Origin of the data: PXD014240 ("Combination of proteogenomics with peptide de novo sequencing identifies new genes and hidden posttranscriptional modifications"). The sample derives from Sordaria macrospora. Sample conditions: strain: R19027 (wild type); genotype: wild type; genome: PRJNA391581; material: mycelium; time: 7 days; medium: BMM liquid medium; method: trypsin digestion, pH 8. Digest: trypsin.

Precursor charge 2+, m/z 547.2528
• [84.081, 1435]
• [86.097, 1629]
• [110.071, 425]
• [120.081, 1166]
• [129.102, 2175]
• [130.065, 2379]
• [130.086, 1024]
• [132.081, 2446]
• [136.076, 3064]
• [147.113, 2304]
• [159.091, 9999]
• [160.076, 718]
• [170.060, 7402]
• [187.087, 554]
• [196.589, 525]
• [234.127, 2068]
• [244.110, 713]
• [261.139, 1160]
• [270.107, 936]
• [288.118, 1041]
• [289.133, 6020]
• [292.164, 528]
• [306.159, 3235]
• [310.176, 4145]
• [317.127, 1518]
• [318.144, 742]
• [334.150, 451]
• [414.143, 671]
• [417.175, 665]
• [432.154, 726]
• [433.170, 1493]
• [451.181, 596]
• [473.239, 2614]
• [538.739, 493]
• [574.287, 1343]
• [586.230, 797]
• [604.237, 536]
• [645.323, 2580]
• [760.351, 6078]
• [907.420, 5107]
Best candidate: WFDATYYK
Chance of being right: 99%
Modifications: none
Precursor error: -0.5 ppm
Explained intensity: 60%
Bond coverage: 7 of 7
Protein: Uncharacterized protein (SMACR_01511, A0A8S8ZJU7)
Position in protein: 88-95
Taxon: Sordaria macrospora
Matched peaks: {"y1": 147.113, "y2": 310.176, "y3": 473.239, "y4": 574.287, "y5": 645.323, "y6": 760.351, "y7": 907.420, "y1-18": 129.102, "y1-17": 130.086, "y2-18": 292.164, "a2": 306.159, "precursor-17^2": 538.739, "internal DAT-18": 270.107, "internal DAT": 288.118, "internal DATY": 451.181, "immonium K-17": 84.081, "immonium F": 120.081, "immonium Y": 136.076, "immonium W": 159.091}